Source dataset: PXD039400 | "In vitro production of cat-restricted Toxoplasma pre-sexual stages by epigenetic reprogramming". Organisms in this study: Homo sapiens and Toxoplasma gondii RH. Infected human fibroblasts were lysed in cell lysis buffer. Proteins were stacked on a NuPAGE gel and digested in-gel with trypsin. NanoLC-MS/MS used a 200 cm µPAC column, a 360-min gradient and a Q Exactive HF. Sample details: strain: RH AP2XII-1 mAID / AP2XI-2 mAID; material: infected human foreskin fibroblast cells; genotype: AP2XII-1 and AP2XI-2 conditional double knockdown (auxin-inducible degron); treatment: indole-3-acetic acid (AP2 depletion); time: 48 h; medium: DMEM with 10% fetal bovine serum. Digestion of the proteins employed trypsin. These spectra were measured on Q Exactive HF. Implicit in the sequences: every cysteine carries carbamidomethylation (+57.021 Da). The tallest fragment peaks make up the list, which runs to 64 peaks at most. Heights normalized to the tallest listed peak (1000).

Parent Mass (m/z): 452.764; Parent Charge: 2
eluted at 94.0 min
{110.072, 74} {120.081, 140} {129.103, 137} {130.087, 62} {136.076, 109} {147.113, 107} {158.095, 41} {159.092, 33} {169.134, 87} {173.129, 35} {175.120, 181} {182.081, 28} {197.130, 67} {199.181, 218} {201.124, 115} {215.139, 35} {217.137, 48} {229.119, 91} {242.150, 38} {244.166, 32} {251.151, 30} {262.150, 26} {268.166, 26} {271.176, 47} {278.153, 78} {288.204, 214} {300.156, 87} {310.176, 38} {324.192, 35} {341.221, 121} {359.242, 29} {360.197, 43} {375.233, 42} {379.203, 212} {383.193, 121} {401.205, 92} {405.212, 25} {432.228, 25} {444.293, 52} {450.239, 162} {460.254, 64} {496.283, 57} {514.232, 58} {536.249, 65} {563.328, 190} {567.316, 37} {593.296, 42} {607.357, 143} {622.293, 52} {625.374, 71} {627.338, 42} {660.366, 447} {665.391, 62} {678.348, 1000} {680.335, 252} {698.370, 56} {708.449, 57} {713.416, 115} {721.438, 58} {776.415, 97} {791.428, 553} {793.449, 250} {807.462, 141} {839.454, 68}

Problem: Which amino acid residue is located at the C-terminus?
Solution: Lysine (K)

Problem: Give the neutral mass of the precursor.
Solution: By the relation M = (m/z − 1.00728) × 2, M is 903.513 Da.

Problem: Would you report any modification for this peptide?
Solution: Nope.

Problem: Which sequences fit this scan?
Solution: LIDLATMK
Est. probability: 99%

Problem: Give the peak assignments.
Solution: 129.103 [y1-H2O]; 130.087 [y1-NH3]; 147.113 [y1]; 199.181 [a2]; 278.153 [y2]; 300.156 [DLA internal]; 324.192 [b3-H2O]; 379.203 [y3]; 401.205 [DLAT internal]; 432.228 [y4-H2O]; 450.239 [y4]; 563.328 [y5]; 678.348 [y6]; 791.428 [y7]

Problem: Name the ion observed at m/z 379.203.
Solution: At m/z 379.203 the ion is y3, which denotes the last 3 residues (TMK), charge 1+.

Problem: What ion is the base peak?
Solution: The signal at m/z 678.348 corresponds to y6, namely the last 6 residues (DLATMK), charge 1+.

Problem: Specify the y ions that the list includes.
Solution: y1, y2, y3, y4, y5, y6 and y7.

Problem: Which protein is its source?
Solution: ATP-dependent RNA helicase, putative (BN1205_046200, V4ZCA3, Toxoplasma gondii), residues 365 to 372.